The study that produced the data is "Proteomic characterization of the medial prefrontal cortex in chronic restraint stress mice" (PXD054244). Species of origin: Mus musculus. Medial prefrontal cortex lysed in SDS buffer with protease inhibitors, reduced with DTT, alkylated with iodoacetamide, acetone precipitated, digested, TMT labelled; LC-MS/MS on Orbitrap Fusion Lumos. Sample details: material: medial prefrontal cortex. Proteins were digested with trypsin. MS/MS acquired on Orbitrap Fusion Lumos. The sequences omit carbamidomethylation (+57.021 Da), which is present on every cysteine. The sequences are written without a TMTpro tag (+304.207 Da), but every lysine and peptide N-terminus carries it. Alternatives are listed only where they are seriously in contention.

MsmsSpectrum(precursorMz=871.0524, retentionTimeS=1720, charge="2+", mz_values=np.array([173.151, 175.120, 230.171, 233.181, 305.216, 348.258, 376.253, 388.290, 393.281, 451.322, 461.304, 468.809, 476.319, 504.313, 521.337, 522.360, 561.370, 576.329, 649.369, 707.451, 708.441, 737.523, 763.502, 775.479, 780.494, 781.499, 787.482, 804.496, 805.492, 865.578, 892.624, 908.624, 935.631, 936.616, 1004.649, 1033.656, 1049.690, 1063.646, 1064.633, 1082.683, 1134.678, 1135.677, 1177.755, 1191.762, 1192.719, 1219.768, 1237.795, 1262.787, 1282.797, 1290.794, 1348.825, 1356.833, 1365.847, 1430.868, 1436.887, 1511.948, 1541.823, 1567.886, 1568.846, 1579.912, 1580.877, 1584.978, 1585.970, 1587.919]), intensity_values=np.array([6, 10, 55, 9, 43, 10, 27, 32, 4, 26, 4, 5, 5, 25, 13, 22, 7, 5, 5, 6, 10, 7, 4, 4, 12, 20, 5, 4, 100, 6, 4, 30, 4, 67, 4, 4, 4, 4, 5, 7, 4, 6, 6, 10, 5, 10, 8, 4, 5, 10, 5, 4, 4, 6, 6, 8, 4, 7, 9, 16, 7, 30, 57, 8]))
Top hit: AQKPWAK
How sure: near certain, 99%
Mods: only the fixed ones
Error: +2.0 ppm
Intensity explained: 47%
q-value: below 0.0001
Observed mass: 1740.090 Da
Fragment assignments:
305.216 tag ion
348.258 a1
376.253 b1
451.322 y1
476.319 a2
504.313 b2
522.360 y2
561.370 QK internal
708.441 y3
787.482 y4-H2O
805.492 y4
908.624 a3
936.616 b3
1237.795 y5
1262.787 a6
1290.794 b6
1348.825 y6-NH3
1365.847 y6